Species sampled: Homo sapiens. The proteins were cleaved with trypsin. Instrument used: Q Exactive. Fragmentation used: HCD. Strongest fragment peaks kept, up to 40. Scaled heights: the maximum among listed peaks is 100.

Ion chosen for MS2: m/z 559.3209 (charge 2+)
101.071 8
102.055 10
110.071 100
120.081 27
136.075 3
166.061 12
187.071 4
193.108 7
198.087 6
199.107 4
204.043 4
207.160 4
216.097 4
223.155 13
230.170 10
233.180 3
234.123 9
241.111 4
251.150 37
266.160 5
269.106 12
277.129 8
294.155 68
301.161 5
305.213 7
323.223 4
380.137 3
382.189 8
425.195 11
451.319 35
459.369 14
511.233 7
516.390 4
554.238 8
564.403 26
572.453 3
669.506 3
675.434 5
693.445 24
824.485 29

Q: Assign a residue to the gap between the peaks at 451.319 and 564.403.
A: The match is leucine or isoleucine (L/I): gap 113.084, residue mass 113.084.

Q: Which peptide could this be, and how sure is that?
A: VGHMELK[TMTpro]
Assignment confidence: 95%

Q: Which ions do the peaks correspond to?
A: imm(E) = 102.055 | imm(H) = 110.071 | HM-CO internal = 241.111 | a3 = 266.160 | HM internal = 269.106 | b3 = 294.155 | intact tag = 305.213 | b4 = 425.195 | y1 = 451.319 | HMEL internal = 511.233 | b5 = 554.238 | y2 = 564.403 | y3-H2O = 675.434 | y3 = 693.445 | y4 = 824.485